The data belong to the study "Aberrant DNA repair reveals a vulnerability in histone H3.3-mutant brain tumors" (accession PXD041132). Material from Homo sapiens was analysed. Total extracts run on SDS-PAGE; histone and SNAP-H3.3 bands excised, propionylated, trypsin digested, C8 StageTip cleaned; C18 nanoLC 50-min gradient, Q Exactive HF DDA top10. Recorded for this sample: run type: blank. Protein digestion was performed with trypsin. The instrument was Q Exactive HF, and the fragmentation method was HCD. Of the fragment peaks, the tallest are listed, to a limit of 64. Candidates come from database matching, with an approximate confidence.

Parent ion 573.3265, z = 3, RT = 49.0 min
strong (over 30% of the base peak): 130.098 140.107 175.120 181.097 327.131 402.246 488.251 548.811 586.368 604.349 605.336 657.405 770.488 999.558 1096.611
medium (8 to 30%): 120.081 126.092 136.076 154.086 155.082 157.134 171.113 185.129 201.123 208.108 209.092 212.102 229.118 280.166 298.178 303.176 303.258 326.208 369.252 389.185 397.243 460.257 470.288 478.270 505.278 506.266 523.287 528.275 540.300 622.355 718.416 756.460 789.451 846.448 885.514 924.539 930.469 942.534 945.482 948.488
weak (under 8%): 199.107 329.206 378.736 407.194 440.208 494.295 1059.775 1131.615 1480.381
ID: QPPTVVPGGDLAK[Propionyl]VQR (90%)
PTMs: propionylation on K13
Elemental formula: C76H128N22O23
Monoisotopic mass: 1716.9523 Da
Precursor mass error: +3.1 ppm
Explained intensity: 71%
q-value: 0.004
Neutral mass: 1716.958 Da
Peptide ends: one end was not made by the enzyme
Peak identities: y1 (175.120); y2 (303.176); y3 (402.246); y4 (586.368); y5 (657.405); y5++ (329.206); y6 (770.488); y7 (885.514); y8 (942.534); y9 (999.558); y10 (1096.611); y10++ (548.811); b5 (523.287); b6 (622.355); b10 (948.488); y10-NH3++ (540.300); b2-H2O (208.108); b2-NH3 (209.092); b4-NH3 (407.194); b5-H2O (505.278); b5-NH3 (506.266); b6-H2O (604.349); b6-NH3 (605.336); b10-H2O (930.469); internal PG (155.082); internal LA-CO (157.134); internal PT-CO (171.113); internal PT-H2O (181.097); internal LA (185.129); internal PT (199.107); internal TV (201.123); internal PGG (212.102); internal DL (229.118); internal PTV-H2O (280.166); internal PTV (298.178); internal PGGD (327.131); internal LAK[Propionyl] (369.252); internal PTVV (397.243); internal PPTVV (494.295)